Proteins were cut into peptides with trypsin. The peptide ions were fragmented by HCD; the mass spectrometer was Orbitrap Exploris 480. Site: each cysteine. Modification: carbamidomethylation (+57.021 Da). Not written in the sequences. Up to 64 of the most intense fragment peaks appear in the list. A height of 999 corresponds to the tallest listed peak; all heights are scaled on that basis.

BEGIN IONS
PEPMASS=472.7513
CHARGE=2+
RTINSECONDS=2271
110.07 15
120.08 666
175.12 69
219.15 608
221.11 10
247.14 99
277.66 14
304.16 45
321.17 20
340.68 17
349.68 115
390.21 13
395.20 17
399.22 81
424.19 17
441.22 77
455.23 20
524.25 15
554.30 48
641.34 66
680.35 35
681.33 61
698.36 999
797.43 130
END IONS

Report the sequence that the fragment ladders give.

The neutral mass of the precursor (m/z 472.7513, 2+) is 943.488 Da.

y ladder as read from the C-terminus, with water plus a proton (19.018) as the base:
y1 175.12: +156.10 = R
y3 441.22: +266.10 = perhaps E + H (order unknown)
y4 554.30: +113.08 = L/I
y6 698.36: +144.06 = perhaps G + S (order unknown)
y7 797.43: +99.07 = V
MH+ - last y ion: 147.07 = F

In the b series, reading runs from the N-terminus and begins at a proton (1.007):
b2 247.14: +246.13 = perhaps F + V (order unknown)
b3 304.16: +57.02 = G
b(n) 641.34: +337.18 = a stretch that the mass alone does not identify
Spacing between the final b ion and MH+ minus water: 285.14 = perhaps E + R, or V + W (order unknown)

The complement of y 554.30 lies 87.04 from b 304.16: S
The complement of y 441.22 lies 137.06 from b 641.34: H
The complement of y 175.12 lies 129.04 from b 641.34: E

FVGSLHER, calculated mass 943.488 Da, is the peptide that was matched. Note that the steps do not separate L from I.

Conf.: confident
Annotation:
y6: 698.36
immonium F: 120.08
a2: 219.15
y7: 797.43
y6^2+: 349.68
b2: 247.14
y7^2+: 399.22
y3: 441.22
y1: 175.12
b6: 641.34
y6-NH3: 681.33
y4: 554.30
b3: 304.16
y6-H2O: 680.35
b6^2+: 321.17
y3-NH3: 424.19
int(GSLH): 395.20
y6-H2O^2+: 340.68
immonium H: 110.07
y4^2+: 277.66
y7-H2O^2+: 390.21